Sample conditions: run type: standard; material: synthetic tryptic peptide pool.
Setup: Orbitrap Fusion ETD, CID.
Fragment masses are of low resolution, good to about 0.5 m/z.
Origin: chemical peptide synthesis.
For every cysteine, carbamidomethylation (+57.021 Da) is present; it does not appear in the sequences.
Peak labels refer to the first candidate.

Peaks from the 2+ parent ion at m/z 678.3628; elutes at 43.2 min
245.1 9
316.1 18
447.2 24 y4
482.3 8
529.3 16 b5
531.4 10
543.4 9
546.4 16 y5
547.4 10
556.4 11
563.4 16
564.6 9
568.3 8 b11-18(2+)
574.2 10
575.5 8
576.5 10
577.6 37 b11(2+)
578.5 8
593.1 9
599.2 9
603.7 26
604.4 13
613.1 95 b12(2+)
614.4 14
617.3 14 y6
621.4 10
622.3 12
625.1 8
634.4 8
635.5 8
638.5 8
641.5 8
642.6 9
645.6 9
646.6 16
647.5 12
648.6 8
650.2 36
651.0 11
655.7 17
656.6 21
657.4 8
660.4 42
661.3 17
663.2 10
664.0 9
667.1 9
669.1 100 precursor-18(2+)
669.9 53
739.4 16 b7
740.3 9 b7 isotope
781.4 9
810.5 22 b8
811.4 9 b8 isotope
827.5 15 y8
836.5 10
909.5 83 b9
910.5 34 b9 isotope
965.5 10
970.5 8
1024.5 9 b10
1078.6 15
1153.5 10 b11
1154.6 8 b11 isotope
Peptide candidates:
  DRLGSPLAVDEAL (confidence 99%)
Theoretical neutral mass: 1354.7092 Da | Precursor error: +1.3 ppm | Matched intensity: 46% | Bonds covered: 7 of 12 | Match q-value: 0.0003 | Neutral mass: 1354.711 Da | Order taken from the database: D1-S5, P6-L7